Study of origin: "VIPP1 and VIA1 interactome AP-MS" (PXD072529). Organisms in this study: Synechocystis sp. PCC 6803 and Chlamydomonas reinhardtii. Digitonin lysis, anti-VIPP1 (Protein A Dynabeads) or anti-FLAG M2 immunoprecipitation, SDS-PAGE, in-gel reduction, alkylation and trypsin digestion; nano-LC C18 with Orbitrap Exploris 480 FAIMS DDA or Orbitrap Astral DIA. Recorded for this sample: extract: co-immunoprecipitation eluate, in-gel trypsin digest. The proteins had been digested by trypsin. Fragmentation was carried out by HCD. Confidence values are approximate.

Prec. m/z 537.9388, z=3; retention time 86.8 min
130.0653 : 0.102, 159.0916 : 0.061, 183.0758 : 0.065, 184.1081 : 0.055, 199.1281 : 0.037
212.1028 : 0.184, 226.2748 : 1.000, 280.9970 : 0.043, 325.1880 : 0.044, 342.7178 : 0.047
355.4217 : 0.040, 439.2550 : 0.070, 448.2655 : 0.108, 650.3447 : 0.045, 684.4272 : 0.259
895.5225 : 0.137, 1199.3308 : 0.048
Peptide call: EAGSDWAPNPVELVK - low
Ions assigned:
ion	m/z
y6	684.43
y6^2	342.72
y8	895.52
y8^2	448.27
y8-18^2	439.26
b2-18	183.08
imm(W)	159.09